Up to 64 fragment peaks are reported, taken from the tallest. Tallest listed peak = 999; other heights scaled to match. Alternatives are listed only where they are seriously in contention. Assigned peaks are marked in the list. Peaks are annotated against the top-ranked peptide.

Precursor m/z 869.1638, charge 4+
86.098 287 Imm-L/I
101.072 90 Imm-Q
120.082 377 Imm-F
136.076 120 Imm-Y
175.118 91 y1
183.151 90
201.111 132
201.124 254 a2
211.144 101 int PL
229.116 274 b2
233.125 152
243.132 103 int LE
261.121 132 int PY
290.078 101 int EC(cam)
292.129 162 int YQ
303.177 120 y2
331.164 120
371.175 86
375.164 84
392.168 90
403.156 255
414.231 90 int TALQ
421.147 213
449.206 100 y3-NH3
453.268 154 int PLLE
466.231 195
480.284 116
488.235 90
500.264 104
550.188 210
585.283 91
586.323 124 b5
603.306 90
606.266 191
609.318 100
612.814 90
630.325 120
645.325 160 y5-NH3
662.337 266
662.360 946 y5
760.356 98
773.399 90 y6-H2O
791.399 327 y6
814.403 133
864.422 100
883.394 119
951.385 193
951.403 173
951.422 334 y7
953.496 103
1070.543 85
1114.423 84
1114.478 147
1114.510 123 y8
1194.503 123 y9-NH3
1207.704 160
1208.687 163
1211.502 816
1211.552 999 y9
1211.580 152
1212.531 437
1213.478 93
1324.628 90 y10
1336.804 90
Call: DLFPLLEC(cam)LSSVATALQSGFLPYC(cam)EPVYQR, probability 90%
Modifications: carbamidomethylation on C8 and carbamidomethylation on C24
Matched intensity: 49%
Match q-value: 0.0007
Precursor neutral mass: 3472.626 Da
Order not shown by the fragments: D1-L2, F3-L5, L6-F20, P26-Y28

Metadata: The biological source of the sample is Homo sapiens. Conditions of this sample: strain: 201B7 induced pluripotent stem cell line (passage 32); material: cell lysate tryptic digest. The digesting enzyme was trypsin. The experiment used TripleTOF 5600 as its mass spectrometer.